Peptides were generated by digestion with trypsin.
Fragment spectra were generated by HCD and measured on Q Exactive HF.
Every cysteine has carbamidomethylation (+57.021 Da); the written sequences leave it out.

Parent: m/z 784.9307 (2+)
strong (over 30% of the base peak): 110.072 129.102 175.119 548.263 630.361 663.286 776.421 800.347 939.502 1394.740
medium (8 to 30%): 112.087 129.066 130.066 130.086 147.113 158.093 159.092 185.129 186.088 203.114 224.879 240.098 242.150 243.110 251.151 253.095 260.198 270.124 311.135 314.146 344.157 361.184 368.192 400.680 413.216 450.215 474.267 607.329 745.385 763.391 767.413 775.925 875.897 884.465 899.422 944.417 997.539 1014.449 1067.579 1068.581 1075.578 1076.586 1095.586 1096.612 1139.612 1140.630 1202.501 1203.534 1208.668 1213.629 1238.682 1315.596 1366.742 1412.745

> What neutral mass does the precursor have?
1567.847 Da, the result of (m/z minus 1.00728) times 2.

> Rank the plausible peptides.
AGGQVAALRDGVIGER, 99%

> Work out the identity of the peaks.
R-NH3 immonium 112.087, b2 129.066, a3 158.093, y1 175.119, AL internal 185.129, b3 186.088, VAA internal 242.150, GGQ internal 243.110, b4 314.146, y3-NH3 344.157, y3 361.184, b5 413.216, y4 474.267, y6 630.361, y7 745.385, precursor-H2O++ 775.925, precursor-NH3++ 776.421, y8-NH3 884.465, b10 939.502, y9-NH3 997.539, y10-NH3 1068.581, b12 1095.586, y11-NH3 1139.612, b13 1208.668, y12-NH3 1238.682, y13-NH3 1366.742, b15 1394.740

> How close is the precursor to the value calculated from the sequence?
Calculated m/z: 784.9288; error: +2.4 ppm.